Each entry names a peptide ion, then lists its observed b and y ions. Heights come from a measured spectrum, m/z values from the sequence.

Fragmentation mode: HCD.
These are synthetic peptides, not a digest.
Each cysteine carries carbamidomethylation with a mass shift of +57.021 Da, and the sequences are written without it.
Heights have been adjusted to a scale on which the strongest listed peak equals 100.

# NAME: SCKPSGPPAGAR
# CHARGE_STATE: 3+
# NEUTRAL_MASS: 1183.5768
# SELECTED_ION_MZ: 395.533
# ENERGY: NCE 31
175.119;19 y1
236.137;6 y5++
248.070;7 b2
284.664;9 y6++
303.178;11 y3
357.666;3 b7++
374.215;21 y4
376.165;3 b3
405.217;3 y9++
469.264;3 y10++
471.267;100 y5
617.271;19 b6
625.342;3 y7
712.374;4 y8
809.426;8 y9

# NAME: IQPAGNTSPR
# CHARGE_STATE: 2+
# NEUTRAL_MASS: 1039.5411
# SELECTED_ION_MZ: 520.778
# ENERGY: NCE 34
242.150;18 b2
272.172;2 y2
359.204;2 y3
400.206;32 y8++
460.251;2 y4
574.294;2 y5
631.316;13 y6
702.353;11 y7
799.406;100 y8

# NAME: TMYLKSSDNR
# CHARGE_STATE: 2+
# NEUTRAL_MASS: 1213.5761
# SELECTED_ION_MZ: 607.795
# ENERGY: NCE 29
175.119;15 y1
233.095;71 b2
289.162;100 y2
353.678;9 y6++
396.159;78 b3
410.220;9 y7++
491.221;18 y4
491.751;75 y8++
509.243;9 b4
557.271;20 y9++
578.253;96 y5
706.348;89 y6
724.370;7 b6
819.432;65 y7
926.429;35 b8
982.495;69 y8

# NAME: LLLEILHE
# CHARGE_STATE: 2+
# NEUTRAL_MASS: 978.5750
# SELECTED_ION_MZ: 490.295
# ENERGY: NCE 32
227.175;55 b2
285.119;100 y2
340.259;3 b3
377.211;3 y6++
398.203;32 y3
469.302;11 b4
511.287;24 y4
640.330;37 y5
753.414;92 y6
866.498;20 y7

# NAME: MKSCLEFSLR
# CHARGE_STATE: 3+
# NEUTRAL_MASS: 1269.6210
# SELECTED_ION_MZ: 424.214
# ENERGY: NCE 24
175.119;7 y1
254.106;2 b4++
260.143;3 b2
261.655;12 y4++
288.203;10 y2
310.648;4 b5++
375.170;6 b6++
375.235;44 y3
507.205;12 b4
522.303;100 y4
570.298;34 y9++
620.289;12 b5
651.346;34 y5
749.332;12 b6
764.430;4 y6
1011.493;2 y8

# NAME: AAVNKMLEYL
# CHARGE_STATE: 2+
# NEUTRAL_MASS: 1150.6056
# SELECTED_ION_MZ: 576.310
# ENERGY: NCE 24
132.102;22 y1
143.081;12 b2
242.150;9 b3
295.165;61 y2
356.193;3 b4
424.208;7 y3
429.231;9 b8++
484.288;2 b5
505.273;18 y8++
510.763;13 b9++
537.292;1 y4
540.792;2 y9++
615.328;8 b6
668.332;2 y5
728.412;18 b7
796.427;7 y6
857.455;100 b8
910.470;33 y7
1009.539;20 y8
1020.518;34 b9
1080.576;2 y9